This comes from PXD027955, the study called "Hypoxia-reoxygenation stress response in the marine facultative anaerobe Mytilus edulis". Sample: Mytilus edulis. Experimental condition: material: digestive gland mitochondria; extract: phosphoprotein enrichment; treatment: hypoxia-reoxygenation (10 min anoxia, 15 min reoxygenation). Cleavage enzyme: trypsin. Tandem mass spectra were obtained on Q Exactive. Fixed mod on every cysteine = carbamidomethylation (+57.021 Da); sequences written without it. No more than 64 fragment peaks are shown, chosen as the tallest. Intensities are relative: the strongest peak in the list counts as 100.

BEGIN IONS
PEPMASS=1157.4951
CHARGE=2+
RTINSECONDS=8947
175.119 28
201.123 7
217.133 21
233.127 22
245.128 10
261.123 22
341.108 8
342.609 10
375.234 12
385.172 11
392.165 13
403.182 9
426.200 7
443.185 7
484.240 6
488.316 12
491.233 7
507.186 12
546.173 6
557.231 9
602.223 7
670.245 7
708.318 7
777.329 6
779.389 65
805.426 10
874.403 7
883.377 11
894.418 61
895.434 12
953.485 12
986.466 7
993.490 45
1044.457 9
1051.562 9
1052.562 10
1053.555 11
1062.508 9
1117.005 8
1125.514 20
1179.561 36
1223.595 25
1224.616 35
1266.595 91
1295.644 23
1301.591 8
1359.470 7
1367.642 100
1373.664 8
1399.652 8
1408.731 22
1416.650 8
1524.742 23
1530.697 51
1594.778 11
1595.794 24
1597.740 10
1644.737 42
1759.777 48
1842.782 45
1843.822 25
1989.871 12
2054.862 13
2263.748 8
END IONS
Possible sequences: {"YPFM[Oxidation]DNYTSWVDCMLSLR": "90%"}
Modified residues: oxidation on M4
Formula: C103H148N24O31S3
Explained intensity: 57%
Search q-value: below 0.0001
Protein: MTCH (MEDL_12121, A0A8S3QQS7)
Residues: 251-268
Neutral mass: 2312.976 Da
Order taken from the database: Y1-P2, F3-M4, C13-M14, S16-L17
Peak identities:
y1	175.119
y3	375.234
y4	488.316
y6	779.389
y7	894.418
y8	993.490
y9	1179.561
y10	1266.595
y11	1367.642
y12	1530.697
y13	1644.737
y14	1759.777
b2	261.123
y16-CH4SO	1989.871
a2	233.127
internal-LS	201.123
internal-PF-CO	217.133
internal-PF	245.128
internal-PFM[Oxidation]	392.165
internal-PFM[Oxidation]D	507.186